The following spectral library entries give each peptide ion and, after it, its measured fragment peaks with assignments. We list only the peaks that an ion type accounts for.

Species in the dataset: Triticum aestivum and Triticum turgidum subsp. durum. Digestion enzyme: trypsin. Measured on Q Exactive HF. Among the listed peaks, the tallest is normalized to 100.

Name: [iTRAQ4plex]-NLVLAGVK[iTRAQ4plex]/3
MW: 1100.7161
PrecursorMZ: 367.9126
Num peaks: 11
145.1100 13 intact tag
259.1504 21 b1+
291.2143 100 y1+
372.2353 71 b2+
390.2816 15 y2+
443.3101 11 a3+
447.3040 56 y3+
471.3018 85 b3+
518.3382 33 y4+
584.3889 34 b4+
638.4017 12 b5-NH3+
Chance of being right: 0.99

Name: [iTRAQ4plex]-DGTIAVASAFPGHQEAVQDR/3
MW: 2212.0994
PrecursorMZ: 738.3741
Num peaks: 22
110.0712 31 immonium H
120.0806 33 immonium F
145.1096 17 intact tag
175.1192 17 y1+
228.1322 6 int(VQ)
292.1404 6 int(PGH)
400.1901 10 b3-H2O+
418.2030 23 b3+
531.2876 22 b4+
588.3073 9 y5+
602.3250 73 b5+
642.3046 12 y11++
701.3936 39 b6+
717.3427 17 y6+
772.4330 16 b7+
841.4532 18 b8-H2O+
845.4097 24 y7+
859.4584 9 b8+
912.4799 22 b9-H2O+
982.4700 29 y8+
1039.4863 13 y9+
1136.5428 100 y10+
Chance of being right: 0.99

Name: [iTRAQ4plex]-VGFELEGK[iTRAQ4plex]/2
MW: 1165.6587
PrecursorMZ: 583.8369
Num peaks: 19
102.0548 7 immonium E
120.0806 12 immonium F
145.1088 93 intact tag
216.1831 20 a1+
244.1770 14 b1+
291.2137 49 y1+
348.2363 62 y2+
420.2704 19 a3+
448.2619 13 b3+
459.2668 11 y3-H2O+
477.2755 39 y3+
577.3051 29 b4+
590.3586 28 y4+
690.3900 11 b5+
719.3997 25 y5+
819.4332 10 b6+
866.4623 12 y6+
905.4707 9 y7-H2O+
923.4891 100 y7+
Chance of being right: 0.99

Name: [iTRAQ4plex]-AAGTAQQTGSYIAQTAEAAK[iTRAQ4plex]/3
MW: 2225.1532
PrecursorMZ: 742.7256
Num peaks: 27
101.0706 15 immonium Q
136.0750 54 immonium Y
145.1096 18 intact tag
291.2142 45 y1+
362.2511 43 y2+
427.2374 7 b4-H2O+
433.2871 46 y3+
445.2519 10 b4+
516.2920 31 b5+
544.3218 7 y4-H2O+
562.3298 30 y4+
633.3687 57 y5+
644.3480 68 b6+
734.4153 55 y6+
772.4045 41 b7+
845.4455 16 y7-NH3+
855.4419 12 b8-H2O+
862.4737 16 y7+
912.4610 10 b9-H2O+
930.4751 9 b9+
933.5076 60 y8+
999.4888 100 b10-H2O+
1017.5021 24 b10+
1046.5833 16 y9+
1162.5621 20 b11-H2O+
1180.5667 19 b11+
1293.6570 15 b12+
Chance of being right: 0.99

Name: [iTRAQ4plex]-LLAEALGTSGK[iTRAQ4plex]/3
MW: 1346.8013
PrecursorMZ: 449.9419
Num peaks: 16
102.0547 8 immonium E
145.1091 30 intact tag
218.1377 7 y3++
258.1929 19 b1+
288.1657 18 y5-H2O++
291.2137 36 y1+
348.2346 35 y2+
371.2769 10 b2+
435.2686 46 y3+
442.3170 36 b3+
536.3124 12 y4+
571.3542 100 b4+
575.3224 27 y5-H2O+
593.3375 20 y5+
614.3943 9 a5+
642.3930 90 b5+
Chance of being right: 0.99

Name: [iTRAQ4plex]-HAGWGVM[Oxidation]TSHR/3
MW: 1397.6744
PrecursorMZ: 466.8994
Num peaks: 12
110.0714 92 immonium H
145.1082 10 intact tag
158.0920 7 y1-NH3+
175.1185 30 y1+
282.1687 10 b1+
399.2091 17 y3+
410.2235 11 b3+
500.2561 31 y4+
583.2923 49 y5-CH4SO+
647.2883 18 y5+
653.3238 100 b5+
752.3992 10 b6+
Chance of being right: 0.99